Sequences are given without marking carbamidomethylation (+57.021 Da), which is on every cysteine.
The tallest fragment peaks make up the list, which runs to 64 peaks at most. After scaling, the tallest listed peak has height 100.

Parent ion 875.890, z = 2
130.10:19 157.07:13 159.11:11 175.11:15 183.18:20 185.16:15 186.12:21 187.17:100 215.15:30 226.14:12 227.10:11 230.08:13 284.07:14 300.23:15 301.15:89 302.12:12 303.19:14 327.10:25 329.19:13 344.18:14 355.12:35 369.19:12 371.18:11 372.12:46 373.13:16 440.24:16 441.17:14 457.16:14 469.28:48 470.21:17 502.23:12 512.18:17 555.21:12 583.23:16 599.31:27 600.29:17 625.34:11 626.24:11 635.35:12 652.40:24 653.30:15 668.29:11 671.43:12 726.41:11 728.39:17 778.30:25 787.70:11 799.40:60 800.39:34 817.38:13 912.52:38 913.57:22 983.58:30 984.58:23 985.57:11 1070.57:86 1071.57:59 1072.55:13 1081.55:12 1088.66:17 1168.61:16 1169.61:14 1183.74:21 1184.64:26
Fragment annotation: 303.19 = y2+ +RK; 470.21 = y3+ +S[+79.9663]; 186.12 = b2+ +AN; 301.15 = b3+ +D; 372.12 = b4+ +A; 1070.57 = b10+; 1184.64 = b11+ +N; 130.10 = y1-NH3+; 469.28 = y4-H3PO4+; 1081.55 = y9-H3PO4+; 1168.61 = y10-H3PO4+; 284.07 = b3-NH3+; 355.12 = b4-NH3+; 555.21 = b6-NH3+; 625.34 = b7-H2O+; 626.24 = b7-NH3+; 344.18 = a4+; 728.39 = a8+; 373.13 = b4+ isotope; 1071.57 = b10+ isotope; 1169.61 = y10-H3PO4+ isotope
Peptide candidates:
#1 ANDALSAIFS[+79.9663]NPS[+79.9663]RK - 75%
#2 ANDALS[+79.9663]AIFSNPS[+79.9663]RK - 20%
Localization is not certain.
Species: Saccharomyces cerevisiae | Neutral mass: 1749.765 Da

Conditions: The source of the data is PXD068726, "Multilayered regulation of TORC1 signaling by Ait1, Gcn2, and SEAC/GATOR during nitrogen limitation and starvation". The sample was sourced from Saccharomyces cerevisiae. Digestion of the proteins employed trypsin. Analysis was carried out on Orbitrap Fusion Lumos. Fragments were measured at unit resolution, so match them within 0.5 m/z.